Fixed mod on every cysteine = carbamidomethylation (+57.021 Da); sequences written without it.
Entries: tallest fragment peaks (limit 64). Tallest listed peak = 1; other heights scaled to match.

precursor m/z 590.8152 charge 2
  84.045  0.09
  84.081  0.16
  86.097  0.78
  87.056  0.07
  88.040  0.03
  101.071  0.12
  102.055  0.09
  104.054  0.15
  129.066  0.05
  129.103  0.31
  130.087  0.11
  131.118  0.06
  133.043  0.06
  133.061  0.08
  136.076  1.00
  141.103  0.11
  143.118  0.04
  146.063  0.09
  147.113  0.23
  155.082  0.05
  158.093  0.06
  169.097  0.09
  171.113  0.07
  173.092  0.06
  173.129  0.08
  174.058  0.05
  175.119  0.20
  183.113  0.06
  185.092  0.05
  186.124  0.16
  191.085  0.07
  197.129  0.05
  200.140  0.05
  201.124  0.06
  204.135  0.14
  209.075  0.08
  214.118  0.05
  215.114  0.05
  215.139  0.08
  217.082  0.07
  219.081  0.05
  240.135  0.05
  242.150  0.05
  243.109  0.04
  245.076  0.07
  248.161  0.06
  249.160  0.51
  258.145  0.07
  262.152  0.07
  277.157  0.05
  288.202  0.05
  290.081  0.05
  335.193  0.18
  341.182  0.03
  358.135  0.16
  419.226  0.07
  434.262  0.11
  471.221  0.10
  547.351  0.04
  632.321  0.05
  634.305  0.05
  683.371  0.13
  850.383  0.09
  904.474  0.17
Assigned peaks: y1 = 147.113, y2 = 248.161, y3 = 335.193, y4 = 434.262, y5 = 547.351, y8 = 904.474, b2 = 277.157, y1-H2O = 129.103, y1-NH3 = 130.087, a2 = 249.160, NQ-CO internal = 215.114, QI internal = 242.150, NQ internal = 243.109, DNQ internal = 358.135, IDNQ internal = 471.221, imm. Q-NH3 = 84.045, imm. K-NH3 = 84.081, imm. L/I = 86.097, imm. N = 87.056, imm. D = 88.040, imm. Q = 101.071, imm. Y = 136.076
Candidates: {"YIDNQIVSTK": "99%"}
Calculated monoisotopic mass: 1179.6136 Da; Mass error: +1.9 ppm; Protein match: CUE domain-containing protein (CUEDC2, A0ABI7XA78); Protein positions: 267-276

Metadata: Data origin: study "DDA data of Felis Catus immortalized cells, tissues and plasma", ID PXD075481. The sample derives from Felis catus. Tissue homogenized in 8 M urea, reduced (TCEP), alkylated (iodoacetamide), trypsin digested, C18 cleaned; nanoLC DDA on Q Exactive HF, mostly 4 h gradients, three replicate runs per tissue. Recorded for this sample: material: brain tissue; health: healthy. Digestion: trypsin. Spectra from Q Exactive HF, fragmentation method HCD.